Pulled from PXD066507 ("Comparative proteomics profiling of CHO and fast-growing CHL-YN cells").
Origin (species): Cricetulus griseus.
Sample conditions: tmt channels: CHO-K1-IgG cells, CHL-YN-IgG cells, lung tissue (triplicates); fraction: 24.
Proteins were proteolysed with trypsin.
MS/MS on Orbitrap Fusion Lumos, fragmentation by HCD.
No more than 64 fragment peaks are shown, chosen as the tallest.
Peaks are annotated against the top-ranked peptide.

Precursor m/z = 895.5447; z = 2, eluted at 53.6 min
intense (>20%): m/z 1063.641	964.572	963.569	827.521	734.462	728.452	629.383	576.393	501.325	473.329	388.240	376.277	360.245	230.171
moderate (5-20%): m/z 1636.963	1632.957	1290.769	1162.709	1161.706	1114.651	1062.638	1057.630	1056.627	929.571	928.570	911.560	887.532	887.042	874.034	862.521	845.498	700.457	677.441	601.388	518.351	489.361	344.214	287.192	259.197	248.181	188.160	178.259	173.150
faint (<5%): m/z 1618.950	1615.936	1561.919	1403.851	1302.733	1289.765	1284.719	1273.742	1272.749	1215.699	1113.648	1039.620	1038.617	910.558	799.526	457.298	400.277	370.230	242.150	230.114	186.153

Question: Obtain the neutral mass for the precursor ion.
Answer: M = (m/z − 1.00728) × 2 = 1789.075 Da.

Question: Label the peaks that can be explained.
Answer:
376.277 → y1
489.361 → y2
576.393 → y3
677.441 → y4
734.462 → y5
862.521 → y6
963.569 → y7
1062.638 → y8
1161.706 → y9
1289.765 → y10
287.192 → b1
388.240 → b2
501.325 → b3
629.383 → b4
728.452 → b5
827.521 → b6
928.570 → b7
1056.627 → b8
1113.648 → b9
845.498 → y6-NH3
1272.749 → y10-NH3
370.230 → b2-H2O
910.558 → b7-H2O
1038.617 → b8-H2O
259.197 → a1
360.245 → a2
473.329 → a3
601.388 → a4
700.457 → a5
799.526 → a6
230.114 → internal TQ
242.150 → internal IQ
230.171 → whole tag
911.560 → b7-H2O M+1
929.571 → b7 M+1
964.572 → y7 M+1
1039.620 → b8-H2O M+1
1057.630 → b8 M+1
1273.742 → y10-NH3 M+1

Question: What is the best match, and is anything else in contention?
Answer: [+229.1629]-GTIQVVTQGTSLK[+229.1629] (confidence 99%)

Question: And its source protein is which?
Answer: Neuronal PAS domain-containing protein 4 (H671_3g10126, A0A061IAX2), residues 1125 to 1137 (not unique: other genes encoding it, 3).

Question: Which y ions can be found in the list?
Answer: y1, y2, y3, y4, y5, y6, y7, y8, y9 and y10.

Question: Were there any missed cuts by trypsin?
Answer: No missed cleavages.

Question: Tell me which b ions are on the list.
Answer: b1, b2, b3, b4, b5, b6, b7, b8 and b9.